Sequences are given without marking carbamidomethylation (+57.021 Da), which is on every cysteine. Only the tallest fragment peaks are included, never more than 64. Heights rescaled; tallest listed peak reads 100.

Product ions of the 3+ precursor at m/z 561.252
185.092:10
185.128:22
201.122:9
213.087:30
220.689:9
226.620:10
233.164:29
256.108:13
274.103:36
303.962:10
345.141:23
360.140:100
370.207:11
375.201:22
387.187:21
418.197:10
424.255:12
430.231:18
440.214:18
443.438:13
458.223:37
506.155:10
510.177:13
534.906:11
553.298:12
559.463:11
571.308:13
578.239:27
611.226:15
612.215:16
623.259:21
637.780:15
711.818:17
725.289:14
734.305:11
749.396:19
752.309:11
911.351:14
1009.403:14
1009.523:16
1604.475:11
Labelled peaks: 360.14 = y3 +PDE | 612.22 = y5 +D(al)I | 725.29 = y6 +I | 911.35 = y8 +GE | 185.13 = b2 +AI | 387.19 = b4 +SD | 458.22 = b5 +A | 571.31 = b6 +I | 440.21 = b5-H2O | 553.30 = b6-H2O | 430.23 = a5 | 274.10 = SDA internal
Interpretation: AISDAIEAGEIDIPDE with an aluminium ion in place of three protons (+23.958 Da); the site is not settled (90%)
Precursor neutral mass: 1680.734 Da

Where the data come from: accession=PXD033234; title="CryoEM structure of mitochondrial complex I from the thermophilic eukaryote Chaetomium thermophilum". The sample was obtained from Thermochaetoides thermophila. Purified complex I reduced with TCEP, alkylated with IAA, digested on S-Trap, C18 desalted; nanoLC on 50 cm C18 column, 45 min gradient, Orbitrap Fusion Lumos data-dependent HCD. Sample details: material: purified mitochondrial complex I. Protein cleavage by trypsin. Fragmentation was carried out by HCD, with Orbitrap Fusion Lumos as the instrument.